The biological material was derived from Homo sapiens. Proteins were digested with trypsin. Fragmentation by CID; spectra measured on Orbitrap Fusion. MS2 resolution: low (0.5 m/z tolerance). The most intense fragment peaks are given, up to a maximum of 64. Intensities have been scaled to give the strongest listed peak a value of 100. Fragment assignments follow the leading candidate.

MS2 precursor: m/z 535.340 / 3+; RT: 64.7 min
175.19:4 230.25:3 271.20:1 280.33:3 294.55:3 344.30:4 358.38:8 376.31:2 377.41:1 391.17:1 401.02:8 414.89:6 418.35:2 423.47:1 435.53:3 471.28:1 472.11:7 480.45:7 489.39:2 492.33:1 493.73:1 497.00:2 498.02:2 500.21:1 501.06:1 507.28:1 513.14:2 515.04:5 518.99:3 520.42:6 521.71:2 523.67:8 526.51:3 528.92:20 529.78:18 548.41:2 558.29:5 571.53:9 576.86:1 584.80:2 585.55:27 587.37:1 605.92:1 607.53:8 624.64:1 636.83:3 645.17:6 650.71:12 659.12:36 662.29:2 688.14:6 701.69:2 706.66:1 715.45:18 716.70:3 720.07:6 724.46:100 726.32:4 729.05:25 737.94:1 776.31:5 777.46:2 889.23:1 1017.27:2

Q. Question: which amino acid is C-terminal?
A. R, arginine.

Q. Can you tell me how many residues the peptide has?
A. 9 residues long.

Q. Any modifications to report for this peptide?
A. Yes, it is modified: a TMT 6/10/11-plex tag on the N-terminus and a TMT 6/10/11-plex tag on K1.

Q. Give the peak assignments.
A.
  175.19 y1 +R
  776.31 y6
  358.38 b2 2+ +[+229.1629]-K[+229.1629]Q
  414.89 b3 2+ +I
  472.11 b4 2+ +N
  528.92 b5 2+ +N
  585.55 b6 2+ +I
  659.12 b7 2+ +F
  650.71 b7-NH3 2+
  715.45 b2 or b8 2+
  777.46 y6 M+1

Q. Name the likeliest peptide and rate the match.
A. [+229.1629]-K[+229.1629]QINNIFLR
Match probability: 99%
Lower-ranked matches: none

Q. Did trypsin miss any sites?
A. Missed after K1; count 1.

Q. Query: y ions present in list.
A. y1 and y6.